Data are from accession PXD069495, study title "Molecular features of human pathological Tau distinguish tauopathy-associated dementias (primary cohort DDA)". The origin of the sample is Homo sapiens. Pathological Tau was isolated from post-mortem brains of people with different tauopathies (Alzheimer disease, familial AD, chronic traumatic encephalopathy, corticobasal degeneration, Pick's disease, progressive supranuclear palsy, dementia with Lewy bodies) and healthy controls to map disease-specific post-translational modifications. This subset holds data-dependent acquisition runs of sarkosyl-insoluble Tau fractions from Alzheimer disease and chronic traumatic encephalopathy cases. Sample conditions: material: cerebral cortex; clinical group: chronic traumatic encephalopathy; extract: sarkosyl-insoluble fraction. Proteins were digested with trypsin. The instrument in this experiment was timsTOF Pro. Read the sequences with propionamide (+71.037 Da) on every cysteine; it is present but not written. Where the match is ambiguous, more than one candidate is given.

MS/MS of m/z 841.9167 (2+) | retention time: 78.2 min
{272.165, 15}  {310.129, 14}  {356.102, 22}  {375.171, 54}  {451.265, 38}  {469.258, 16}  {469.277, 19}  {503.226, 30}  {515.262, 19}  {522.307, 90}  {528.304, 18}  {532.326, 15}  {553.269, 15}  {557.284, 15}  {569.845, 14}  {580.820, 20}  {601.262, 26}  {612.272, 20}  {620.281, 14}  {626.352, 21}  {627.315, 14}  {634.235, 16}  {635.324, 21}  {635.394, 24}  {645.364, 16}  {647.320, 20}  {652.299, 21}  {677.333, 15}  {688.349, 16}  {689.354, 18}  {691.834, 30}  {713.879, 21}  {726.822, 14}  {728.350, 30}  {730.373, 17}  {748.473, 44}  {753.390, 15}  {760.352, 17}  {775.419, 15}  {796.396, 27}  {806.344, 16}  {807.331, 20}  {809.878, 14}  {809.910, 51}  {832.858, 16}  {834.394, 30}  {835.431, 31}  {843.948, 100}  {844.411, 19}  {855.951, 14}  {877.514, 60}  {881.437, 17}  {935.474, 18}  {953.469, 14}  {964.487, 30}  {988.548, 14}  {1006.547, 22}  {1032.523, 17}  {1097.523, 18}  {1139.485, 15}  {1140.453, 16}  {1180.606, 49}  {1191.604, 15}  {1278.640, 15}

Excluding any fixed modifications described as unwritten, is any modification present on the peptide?
Yes. To report: oxidation on M4.

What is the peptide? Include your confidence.
GGLM(+15.99)QCEELIAYLR (secure)

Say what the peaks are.
- 375.171: b4
- 451.265: y3
- 503.226: b5
- 522.307: y4
- 635.394: y5
- 728.350: y11++
- 748.473: y6
- 877.514: y7
- 988.548: y8-H2O
- 1006.547: y8
- 1097.523: b10-CH4SO
- 1180.606: y9